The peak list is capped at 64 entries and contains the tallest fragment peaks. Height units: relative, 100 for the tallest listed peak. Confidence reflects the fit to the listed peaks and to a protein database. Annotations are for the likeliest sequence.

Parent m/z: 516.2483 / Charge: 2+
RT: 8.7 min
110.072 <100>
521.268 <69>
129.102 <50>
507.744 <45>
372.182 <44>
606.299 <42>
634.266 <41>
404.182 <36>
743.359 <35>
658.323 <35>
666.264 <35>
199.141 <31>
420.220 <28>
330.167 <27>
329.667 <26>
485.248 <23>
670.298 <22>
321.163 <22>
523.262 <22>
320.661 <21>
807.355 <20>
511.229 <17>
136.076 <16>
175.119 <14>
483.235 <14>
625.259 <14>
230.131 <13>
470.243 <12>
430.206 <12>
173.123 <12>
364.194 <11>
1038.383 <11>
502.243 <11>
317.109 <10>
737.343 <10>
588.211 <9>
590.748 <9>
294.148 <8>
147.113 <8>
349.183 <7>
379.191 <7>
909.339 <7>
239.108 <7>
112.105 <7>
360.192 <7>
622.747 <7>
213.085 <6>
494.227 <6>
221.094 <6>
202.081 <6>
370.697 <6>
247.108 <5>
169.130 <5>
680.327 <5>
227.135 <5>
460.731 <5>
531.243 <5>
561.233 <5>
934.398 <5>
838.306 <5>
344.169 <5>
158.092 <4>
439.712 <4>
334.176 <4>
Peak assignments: y1 +R (175.12) | y3 +SS (349.18) | y4 +A (420.22) | y5 +T (521.27) | y6 +H (658.32) | y6²⁺ (329.67) | y8²⁺ +YV (460.73) | b4 (511.23) | y1-NH3 (158.09) | y6-H2O²⁺ (320.66) | a2 (247.11) | a4 (483.24) | immonium H (110.07) | immonium Y (136.08)
Interpretation: (pyro)-QYVHTASSR, 0.99
Calculated monoisotopic mass: 1030.4832 Da; Mass error: -1.1 ppm; Matched intensity: 32%; Backbone bonds with an ion: 6 of 8; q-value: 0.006; Order not fixed by the main ion series: Y2-V3

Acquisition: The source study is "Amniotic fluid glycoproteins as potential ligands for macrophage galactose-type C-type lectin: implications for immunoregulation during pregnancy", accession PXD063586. The material is from Homo sapiens. The study tests whether human amniotic fluid glycoproteins bind the macrophage galactose-type C-type lectin (MGL, CLEC10A), a possible immunoregulatory route during pregnancy. Amniotic fluid proteins were isolated by MGL pull-down and by the GalNAc-binding lectins WFL and VVL, and identified by LC-MS/MS. MGL-isolated proteins were also separated by gel into fractions. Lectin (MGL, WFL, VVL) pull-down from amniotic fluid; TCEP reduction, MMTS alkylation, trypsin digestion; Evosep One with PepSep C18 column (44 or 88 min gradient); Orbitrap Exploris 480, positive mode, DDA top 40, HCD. Sample conditions: material: amniotic fluid. Protein digestion was performed with trypsin. Instrument | Orbitrap Exploris 480.